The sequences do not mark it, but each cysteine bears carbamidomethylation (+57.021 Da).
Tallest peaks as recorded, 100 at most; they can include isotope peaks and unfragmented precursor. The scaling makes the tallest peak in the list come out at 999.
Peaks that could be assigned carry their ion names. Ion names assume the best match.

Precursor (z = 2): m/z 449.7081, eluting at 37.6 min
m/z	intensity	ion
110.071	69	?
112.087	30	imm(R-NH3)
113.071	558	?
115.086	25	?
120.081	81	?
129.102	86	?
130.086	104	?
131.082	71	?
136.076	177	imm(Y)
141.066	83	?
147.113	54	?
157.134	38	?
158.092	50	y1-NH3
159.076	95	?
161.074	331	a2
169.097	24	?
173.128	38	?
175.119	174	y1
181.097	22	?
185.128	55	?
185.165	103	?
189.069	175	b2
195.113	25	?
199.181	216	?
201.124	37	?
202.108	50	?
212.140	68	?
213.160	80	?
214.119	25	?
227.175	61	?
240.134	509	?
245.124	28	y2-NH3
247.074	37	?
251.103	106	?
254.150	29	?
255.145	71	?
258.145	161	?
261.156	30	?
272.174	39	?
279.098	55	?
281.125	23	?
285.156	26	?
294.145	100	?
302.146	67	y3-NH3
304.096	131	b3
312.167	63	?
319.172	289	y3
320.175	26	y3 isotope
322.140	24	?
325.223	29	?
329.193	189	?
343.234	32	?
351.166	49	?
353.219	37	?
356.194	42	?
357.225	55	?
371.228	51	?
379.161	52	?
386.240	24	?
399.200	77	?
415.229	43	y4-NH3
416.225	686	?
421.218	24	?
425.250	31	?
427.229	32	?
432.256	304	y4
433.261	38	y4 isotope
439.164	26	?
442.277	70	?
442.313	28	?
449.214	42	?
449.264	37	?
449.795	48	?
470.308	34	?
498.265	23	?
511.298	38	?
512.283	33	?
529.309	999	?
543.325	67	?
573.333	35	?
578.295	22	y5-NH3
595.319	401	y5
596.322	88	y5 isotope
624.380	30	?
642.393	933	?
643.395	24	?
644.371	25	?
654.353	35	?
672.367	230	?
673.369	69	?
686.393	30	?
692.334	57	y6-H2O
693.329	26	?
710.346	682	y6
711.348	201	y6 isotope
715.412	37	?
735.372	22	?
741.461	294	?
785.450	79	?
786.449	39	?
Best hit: GMDYLGSR [near certain]
Modifications: none; Chemical formula: C37H59N11O13S; Explained intensity: 29%; Bond coverage: 5 of 7; Order not fixed by the main ion series: G1-M2, G6-S7
Likely interfering peptide: GTVLLSGPR (2+), giving b2 159.076, b3 258.145, y2 272.174, y3 329.193, b4 371.228, y4 416.225, y5 529.309, y6 642.393, y7 741.461

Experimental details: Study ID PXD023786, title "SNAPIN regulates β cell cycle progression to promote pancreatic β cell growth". Sample organism: Mus musculus. Anti-Flag immunoprecipitation eluates from Min6 cells were reduced with DTT, alkylated with iodoacetamide, digested with trypsin on 10 kDa filters (FASP), desalted on StageTips, and analysed by shotgun LC-MS/MS on an Orbitrap Fusion Lumos. Recorded for this sample: strain: Min6; material: pancreatic beta cell line cells; treatment: anti-Flag pull-down; extract: Flag immunoprecipitation eluate. Digest: trypsin. These are HCD spectra acquired on Orbitrap Fusion Lumos.